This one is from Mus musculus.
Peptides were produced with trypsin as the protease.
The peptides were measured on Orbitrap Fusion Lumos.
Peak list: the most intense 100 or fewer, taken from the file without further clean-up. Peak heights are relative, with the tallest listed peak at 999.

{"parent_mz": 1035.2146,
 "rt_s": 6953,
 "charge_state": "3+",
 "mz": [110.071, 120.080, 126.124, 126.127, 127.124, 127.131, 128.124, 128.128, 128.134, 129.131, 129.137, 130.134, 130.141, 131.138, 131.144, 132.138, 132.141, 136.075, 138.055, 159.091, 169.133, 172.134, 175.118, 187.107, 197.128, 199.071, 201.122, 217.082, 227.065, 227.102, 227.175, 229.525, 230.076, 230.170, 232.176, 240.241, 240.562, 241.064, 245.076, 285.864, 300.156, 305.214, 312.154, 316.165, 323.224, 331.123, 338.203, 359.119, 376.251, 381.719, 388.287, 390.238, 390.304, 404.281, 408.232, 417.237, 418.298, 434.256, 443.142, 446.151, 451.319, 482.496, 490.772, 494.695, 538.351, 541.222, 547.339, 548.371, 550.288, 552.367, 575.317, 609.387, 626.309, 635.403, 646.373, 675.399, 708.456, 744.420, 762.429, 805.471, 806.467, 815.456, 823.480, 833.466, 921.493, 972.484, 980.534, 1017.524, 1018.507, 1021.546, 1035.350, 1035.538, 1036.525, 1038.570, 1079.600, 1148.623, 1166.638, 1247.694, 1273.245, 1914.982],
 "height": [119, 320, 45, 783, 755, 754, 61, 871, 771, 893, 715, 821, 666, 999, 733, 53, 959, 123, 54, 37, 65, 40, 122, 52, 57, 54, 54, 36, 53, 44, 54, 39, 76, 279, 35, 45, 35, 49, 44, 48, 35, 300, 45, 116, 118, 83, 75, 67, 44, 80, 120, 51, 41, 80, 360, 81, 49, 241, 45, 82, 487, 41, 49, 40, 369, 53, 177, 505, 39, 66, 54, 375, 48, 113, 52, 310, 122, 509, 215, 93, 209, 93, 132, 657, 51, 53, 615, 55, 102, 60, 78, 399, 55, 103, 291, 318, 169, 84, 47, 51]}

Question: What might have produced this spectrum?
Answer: (tmtpro)-EIQSAFVSVLSENDELSQDVASK(tmtpro)
Estimated confidence: 99%

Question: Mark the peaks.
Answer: y1 (451.319); y2 (538.351); y3 (609.387); y4 (708.456); y5 (823.480); y7 (1038.570); b1 (434.256); b2 (547.339); b3 (675.399); b4 (762.429); b5 (833.466); b6 (980.534); b7 (1079.600); b8 (1166.638); y5-H2O (805.471); y7-NH3 (1021.546); b4-H2O (744.420); b5-H2O (815.456); b8-H2O (1148.623); b9-H2O (1247.694); VS internal (187.107); SE-H2O internal (199.071); LS internal (201.122); SE internal (217.082); DE-H2O internal (227.065); ND internal (230.076); DE internal (245.076); SEN internal (331.123); END internal (359.119); SEND internal (446.151); imm(F) (120.080); intact tag (305.214); reporter ion (126.124); reporter ion (126.127); reporter ion (127.124); reporter ion (127.131); reporter ion (128.124); reporter ion (128.128); reporter ion (128.134); reporter ion (129.131); reporter ion (129.137); reporter ion (130.134); reporter ion (130.141); reporter ion (131.138); reporter ion (131.144); reporter ion (132.138); reporter ion (132.141)

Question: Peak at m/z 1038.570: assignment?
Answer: m/z 1038.570 = y7; the last 7 residues (SQDVASK), charge 1+.

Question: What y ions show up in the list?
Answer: y1, y2, y3, y4, y5 and y7.

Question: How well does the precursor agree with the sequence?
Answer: m/z (calc) = 1035.2145; error = +0.1 ppm.